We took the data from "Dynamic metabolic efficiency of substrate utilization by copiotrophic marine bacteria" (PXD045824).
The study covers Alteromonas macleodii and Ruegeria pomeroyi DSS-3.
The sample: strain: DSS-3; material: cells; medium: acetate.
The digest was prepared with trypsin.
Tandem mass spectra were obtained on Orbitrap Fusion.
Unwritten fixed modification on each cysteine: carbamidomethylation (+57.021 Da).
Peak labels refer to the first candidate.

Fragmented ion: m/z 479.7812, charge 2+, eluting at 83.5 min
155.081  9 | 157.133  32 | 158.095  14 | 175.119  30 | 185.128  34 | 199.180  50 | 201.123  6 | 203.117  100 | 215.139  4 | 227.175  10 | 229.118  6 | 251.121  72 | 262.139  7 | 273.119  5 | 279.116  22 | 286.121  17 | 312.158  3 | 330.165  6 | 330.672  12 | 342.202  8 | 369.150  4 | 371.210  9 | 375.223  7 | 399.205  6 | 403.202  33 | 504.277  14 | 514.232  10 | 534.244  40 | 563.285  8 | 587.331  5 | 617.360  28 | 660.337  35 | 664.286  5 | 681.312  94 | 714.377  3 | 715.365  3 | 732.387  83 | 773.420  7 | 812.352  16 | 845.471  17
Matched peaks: 175.119 y1, 199.180 a2, 227.175 b2, 273.119 y2-NH3, 330.165 int(DLT), 342.202 b3, 504.277 y4, 617.360 y5, 714.377 y6-H2O, 715.365 y6-NH3, 732.387 y6, 845.471 y7
Peptide candidates:
1. IIDLTLDR (confident)
Theoretical neutral mass: 957.5495 Da; Share of listed intensity explained: 29%; Backbone bonds with an ion: 5 of 7; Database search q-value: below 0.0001; Observed mass: 957.548 Da
Probably co-isolated: FMFMGNGR, 2+, precursor 480.21. Ions: 279.116 b2, 403.202 y4, 534.244 y5, 681.312 y6, 812.352 y7